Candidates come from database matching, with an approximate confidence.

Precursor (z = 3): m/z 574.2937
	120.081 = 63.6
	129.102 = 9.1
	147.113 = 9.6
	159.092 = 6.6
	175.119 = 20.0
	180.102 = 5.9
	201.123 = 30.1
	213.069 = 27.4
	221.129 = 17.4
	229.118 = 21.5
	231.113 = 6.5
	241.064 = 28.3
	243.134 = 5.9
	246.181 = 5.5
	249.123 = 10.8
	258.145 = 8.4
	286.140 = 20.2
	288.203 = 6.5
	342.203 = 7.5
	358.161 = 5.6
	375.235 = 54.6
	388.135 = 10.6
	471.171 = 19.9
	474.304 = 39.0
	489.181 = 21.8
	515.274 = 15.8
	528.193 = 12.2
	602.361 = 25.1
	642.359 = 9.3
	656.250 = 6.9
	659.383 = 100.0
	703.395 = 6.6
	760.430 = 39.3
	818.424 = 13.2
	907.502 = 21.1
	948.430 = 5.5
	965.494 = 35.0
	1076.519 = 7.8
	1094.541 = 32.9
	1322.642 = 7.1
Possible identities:
- DGIIDIEFDDDKVVK, probability 98%
Calculated monoisotopic mass: 1719.8567 Da | Matched intensity: 29% | Cleavages seen: 8 of 14 | Protein match: Proteasome subunit beta (SMACR_04055, A0A8S8ZZJ0) | Taxon: Sordaria macrospora | Observed mass: 1719.859 Da | Order not fixed by the main ion series: D1-I3, D5-I6, D10-V13
Assigned peaks: 120.081 -> imm(F) | 129.102 -> y1-H2O | 147.113 -> y1 | 246.181 -> y2 | 258.145 -> a3 | 286.140 -> b3 | 342.203 -> int. IID | 358.161 -> int. DIE | 703.395 -> y6 | 818.424 -> y7 | 965.494 -> y8 | 1076.519 -> y9-H2O | 1094.541 -> y9 | 1322.642 -> y11

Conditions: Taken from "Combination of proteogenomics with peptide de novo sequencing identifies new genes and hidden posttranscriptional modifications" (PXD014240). The sample material stems from Sordaria macrospora. Experimental condition: strain: R19027 (wild type); genotype: wild type; genome: PRJNA391581; material: mycelium; time: 7 days; medium: BMM liquid medium; method: trypsin digestion, pH 8. The peptides result from digestion with trypsin.